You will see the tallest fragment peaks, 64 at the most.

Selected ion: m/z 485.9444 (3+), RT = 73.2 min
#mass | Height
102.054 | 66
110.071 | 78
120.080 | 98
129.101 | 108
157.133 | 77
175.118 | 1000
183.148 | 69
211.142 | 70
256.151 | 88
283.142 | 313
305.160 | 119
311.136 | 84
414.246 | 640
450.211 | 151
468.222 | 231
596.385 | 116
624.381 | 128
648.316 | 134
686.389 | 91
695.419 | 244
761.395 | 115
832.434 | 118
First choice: RGSLPIALSDLEGK
Chance of being right: 90%
Mods: none
Formula: C63H110N18O21
Monoisotopic mass: 1454.8093 Da
Mass error: +1.4 ppm
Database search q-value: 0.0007
Measured neutral mass: 1454.811 Da
Ions assigned: 414.246: b4; 695.419: b7; 648.316: y6; 624.381: b6; 832.434: y8; 596.385: a6; 761.395: y7; 129.101: y1-H2O; 256.151: b5 2+; 102.054: immonium E

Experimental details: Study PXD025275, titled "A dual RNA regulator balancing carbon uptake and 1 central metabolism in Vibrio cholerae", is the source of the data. The origin of the sample is Vibrio cholerae O1 biovar El Tor str. N16961. The peptides result from digestion with trypsin. Fragmentation by HCD; spectra measured on Q Exactive Plus.